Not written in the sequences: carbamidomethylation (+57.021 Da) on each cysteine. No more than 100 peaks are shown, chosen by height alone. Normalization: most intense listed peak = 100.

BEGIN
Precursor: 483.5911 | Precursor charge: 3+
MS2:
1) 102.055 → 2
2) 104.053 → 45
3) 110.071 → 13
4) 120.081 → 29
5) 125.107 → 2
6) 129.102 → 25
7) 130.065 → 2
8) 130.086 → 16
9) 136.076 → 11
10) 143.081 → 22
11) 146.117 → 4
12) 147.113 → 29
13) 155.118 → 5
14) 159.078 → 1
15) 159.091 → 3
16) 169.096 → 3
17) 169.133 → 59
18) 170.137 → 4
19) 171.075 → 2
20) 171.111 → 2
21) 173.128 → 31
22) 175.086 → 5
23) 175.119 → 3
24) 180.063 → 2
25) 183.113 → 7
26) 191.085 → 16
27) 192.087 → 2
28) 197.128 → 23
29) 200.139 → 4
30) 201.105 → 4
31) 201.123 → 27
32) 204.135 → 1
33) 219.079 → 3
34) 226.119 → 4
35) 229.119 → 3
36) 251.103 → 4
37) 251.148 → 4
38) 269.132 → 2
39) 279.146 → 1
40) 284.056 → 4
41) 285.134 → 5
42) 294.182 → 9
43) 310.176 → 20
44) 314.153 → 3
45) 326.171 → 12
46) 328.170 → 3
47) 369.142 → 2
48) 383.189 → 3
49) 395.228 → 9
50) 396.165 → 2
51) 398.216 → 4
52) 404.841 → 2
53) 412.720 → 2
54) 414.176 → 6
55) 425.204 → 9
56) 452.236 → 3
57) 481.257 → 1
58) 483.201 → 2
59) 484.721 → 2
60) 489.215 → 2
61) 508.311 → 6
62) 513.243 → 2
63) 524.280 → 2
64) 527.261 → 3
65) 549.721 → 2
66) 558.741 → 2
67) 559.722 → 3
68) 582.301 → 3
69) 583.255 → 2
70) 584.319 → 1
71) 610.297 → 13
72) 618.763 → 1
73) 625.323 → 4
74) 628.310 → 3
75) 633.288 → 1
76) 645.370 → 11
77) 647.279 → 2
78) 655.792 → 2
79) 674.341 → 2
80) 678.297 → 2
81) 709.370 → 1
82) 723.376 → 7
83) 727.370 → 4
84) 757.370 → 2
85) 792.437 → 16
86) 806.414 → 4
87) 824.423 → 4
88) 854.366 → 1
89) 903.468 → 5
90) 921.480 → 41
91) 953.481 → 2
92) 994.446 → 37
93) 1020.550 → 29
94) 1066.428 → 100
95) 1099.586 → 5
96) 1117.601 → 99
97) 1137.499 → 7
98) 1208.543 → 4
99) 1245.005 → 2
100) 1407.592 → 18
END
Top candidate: LSMPVEFHLTFK
Estimated confidence: near certain, 99%
Competing matches: none close
Mods: none
Bond coverage: 10 of 11
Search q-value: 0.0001
Protein match: Ryanodine receptor 1 (ryr1b, A0A8M6YTI2)
Protein positions: 1299-1310
Order taken from the database: L1-S2
Ions assigned:
102.055: E immonium
104.053: M immonium
110.071: H immonium
120.081: F immonium
129.102: y1-H2O
130.086: y1-NH3
147.113: y1
169.133: internal PV-CO
170.137: internal PV-CO M+1
173.128: a2
183.113: b2-H2O
191.085: internal SM-CO
192.087: internal SM-CO M+1
197.128: internal PV
201.123: b2
219.079: internal SM
229.119: internal VE
251.148: internal HL
285.134: internal FH
294.182: y2
314.153: b3-H2O
326.171: internal PVE
328.170: internal MPV
395.228: y3
396.165: internal EFH-H2O
398.216: internal FHL
414.176: internal EFH
452.236: y7-H2O^2
508.311: y4
513.243: internal VEFH
527.261: internal EFHL
610.297: internal PVEFH
645.370: y5
723.376: internal PVEFHL
792.437: y6
903.468: y7-H2O
921.480: y7
1020.550: y8
1099.586: y9-H2O
1117.601: y9

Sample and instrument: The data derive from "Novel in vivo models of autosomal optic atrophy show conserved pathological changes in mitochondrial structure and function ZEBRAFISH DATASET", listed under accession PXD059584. The sample derives from Danio rerio. The study tests how loss of Opa1, the gene behind autosomal optic atrophy, affects mitochondrial proteins in vivo, using zebrafish opa1 crispant larvae. Heads of opa1 crispant and buffer-injected control larvae at about 123 hours post fertilisation were compared by label-free proteomics. Experimental condition: material: larval heads. Digestion: trypsin. The experiment used Q Exactive as its mass spectrometer. Multiply charged fragments may be listed at their singly charged m/z, since the data were charge-deconvoluted.